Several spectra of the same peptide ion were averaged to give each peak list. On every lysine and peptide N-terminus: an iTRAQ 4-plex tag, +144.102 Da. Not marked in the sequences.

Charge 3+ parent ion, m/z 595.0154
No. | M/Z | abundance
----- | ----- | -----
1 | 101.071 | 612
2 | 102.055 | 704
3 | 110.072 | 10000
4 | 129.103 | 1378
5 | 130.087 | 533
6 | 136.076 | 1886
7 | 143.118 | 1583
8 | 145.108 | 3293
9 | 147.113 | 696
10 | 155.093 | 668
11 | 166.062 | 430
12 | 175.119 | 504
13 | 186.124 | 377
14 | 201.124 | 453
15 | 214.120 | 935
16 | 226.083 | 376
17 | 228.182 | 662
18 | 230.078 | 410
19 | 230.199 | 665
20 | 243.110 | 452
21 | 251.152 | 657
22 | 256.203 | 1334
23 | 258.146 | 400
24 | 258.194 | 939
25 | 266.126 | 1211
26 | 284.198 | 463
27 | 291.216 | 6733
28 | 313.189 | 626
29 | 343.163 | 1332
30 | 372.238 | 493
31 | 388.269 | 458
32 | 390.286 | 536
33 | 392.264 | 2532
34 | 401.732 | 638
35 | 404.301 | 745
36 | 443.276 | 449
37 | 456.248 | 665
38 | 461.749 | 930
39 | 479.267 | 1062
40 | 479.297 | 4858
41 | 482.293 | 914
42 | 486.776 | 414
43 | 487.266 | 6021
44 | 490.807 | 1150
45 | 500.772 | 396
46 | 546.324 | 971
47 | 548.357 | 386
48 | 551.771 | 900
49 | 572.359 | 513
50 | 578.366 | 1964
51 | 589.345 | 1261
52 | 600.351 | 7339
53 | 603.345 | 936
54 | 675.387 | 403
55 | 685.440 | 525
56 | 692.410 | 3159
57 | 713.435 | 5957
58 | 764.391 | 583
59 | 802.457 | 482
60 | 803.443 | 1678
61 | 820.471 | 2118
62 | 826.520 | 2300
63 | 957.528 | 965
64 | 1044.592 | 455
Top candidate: INDLIIHQNVSTK (0.99)
Calculated monoisotopic mass: 1782.0243 Da
Intensity explained: 79%
Residues the ladder does not order: none
Fragment matches: 101.071 -> Imm-Q, 110.072 -> Imm-H, 145.108 -> whole tag, 186.124 -> int. NV-CO, 214.120 -> int. NV, 230.078 -> int. ND, 230.199 -> a1, 243.110 -> int. QN, 251.152 -> int. IH, 258.194 -> b1, 266.126 -> int. HQ, 291.216 -> y1, 343.163 -> int. NDL, 372.238 -> b2, 392.264 -> y2, 401.732 -> y6-H2O++, 456.248 -> int. NDLI, 479.267 -> y7++, 479.297 -> y3, 482.293 -> b7++, 487.266 -> b3, 546.324 -> b8++, 572.359 -> a4, 578.366 -> y4, 589.345 -> prec-NH3+++, 600.351 -> b4, 603.345 -> b9++, 675.387 -> y5-NH3, 685.440 -> a5, 692.410 -> y5, 713.435 -> b5, 802.457 -> y6-H2O, 803.443 -> y6-NH3, 820.471 -> y6, 826.520 -> b6, 957.528 -> y7

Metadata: The material is from Plasmodium falciparum. Frag. method: HCD.